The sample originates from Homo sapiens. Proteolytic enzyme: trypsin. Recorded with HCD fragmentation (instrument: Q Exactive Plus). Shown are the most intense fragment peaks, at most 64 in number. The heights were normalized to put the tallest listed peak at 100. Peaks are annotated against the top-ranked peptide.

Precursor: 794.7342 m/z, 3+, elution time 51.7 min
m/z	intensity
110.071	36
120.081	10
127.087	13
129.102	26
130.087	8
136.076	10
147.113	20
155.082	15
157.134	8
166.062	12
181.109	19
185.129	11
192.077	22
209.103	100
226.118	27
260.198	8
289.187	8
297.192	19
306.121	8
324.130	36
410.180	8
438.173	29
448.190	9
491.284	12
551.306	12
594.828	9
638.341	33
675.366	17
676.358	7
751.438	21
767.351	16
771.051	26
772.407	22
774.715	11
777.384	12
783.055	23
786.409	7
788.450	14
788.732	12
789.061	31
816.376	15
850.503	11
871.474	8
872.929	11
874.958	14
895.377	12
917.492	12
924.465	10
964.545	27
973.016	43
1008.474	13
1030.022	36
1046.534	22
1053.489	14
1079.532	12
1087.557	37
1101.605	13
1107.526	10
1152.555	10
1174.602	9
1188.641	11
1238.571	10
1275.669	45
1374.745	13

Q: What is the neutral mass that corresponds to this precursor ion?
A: It comes to 2381.181 Da, via (m/z − 1.00728) × 3.

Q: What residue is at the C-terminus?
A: Residue: lysine (K).

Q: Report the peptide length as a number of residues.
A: Number of residues: 22.

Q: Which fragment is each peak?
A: y1 +K at 147.11, y2 +L at 260.20, y5 +SGS at 491.28, y6 +F at 638.34, y7 +L at 751.44, y8 +V at 850.50, y9 +N at 964.55, y10 +H at 1101.61, y10²⁺ at 551.31, y11 +S at 1188.64, y11²⁺ at 594.83, y12 +S at 1275.67, y13 +V at 1374.75, y16²⁺ +C[Carbamidomethyl]TL at 874.96, y18²⁺ +PV at 973.02, y19²⁺ +N at 1030.02, y20²⁺ +D at 1087.56, y21³⁺ +H at 771.05, b2 +AH at 209.10, b3 +D at 324.13, b4 +N at 438.17, b8 at 895.38, b8²⁺ at 448.19, b9 +L at 1008.47, b10 +V at 1107.53, b15²⁺ at 816.38, b16²⁺ +L at 872.93, y1-H2O at 129.10, y1-NH3 at 130.09, b3-H2O at 306.12, b20-NH3²⁺ at 1053.49, a2 at 181.11, a4 at 410.18, a10 at 1079.53, precursor-H2O³⁺ at 788.73, precursor-NH3³⁺ at 789.06, imm(H) at 110.07, imm(F) at 120.08

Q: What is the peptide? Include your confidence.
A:
1) AHDNPVC[Carbamidomethyl]TLVSSHNVLFSGSLK	99%